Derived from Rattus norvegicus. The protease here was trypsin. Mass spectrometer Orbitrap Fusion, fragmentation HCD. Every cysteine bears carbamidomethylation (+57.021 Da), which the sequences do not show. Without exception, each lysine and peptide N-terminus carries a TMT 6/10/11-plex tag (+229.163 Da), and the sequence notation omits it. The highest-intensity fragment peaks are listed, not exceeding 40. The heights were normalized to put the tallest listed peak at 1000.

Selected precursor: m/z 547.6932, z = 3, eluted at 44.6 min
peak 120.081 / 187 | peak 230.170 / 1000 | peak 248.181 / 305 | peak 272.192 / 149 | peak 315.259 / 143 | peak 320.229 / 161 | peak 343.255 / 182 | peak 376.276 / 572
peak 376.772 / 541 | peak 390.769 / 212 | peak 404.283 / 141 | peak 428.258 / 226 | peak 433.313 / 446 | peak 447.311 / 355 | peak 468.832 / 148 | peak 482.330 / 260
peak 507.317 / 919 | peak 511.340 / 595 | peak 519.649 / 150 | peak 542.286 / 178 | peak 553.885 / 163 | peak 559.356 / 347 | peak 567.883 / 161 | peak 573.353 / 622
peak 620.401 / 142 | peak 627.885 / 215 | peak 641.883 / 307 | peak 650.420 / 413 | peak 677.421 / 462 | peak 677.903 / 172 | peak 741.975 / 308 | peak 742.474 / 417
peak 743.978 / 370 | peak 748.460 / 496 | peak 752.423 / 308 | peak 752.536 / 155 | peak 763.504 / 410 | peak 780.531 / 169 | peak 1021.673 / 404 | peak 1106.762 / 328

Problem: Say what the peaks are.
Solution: 376.276 y1 +K, 507.317 y2 +M, 620.401 y3 +I, 677.421 y4 +G, 748.460 y5 +A, 343.255 b1 +L, 780.531 b5, 390.769 b5++, 447.311 b6++ +L, 1021.673 b8 +AG, 511.340 b8++, 567.883 b9++ +I, 482.330 b2-NH3, 650.420 b4-NH3, 763.504 b5-NH3, 315.259 a1, 752.536 a5, 230.170 whole tag

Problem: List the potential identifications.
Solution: LRPALLAGIMK, probability 99%

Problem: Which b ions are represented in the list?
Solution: b1, b5, b6, b8 and b9.

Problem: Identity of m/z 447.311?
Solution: mz=447.311; ion=b6++; description=the first 6 residues (LRPALL), charge 2+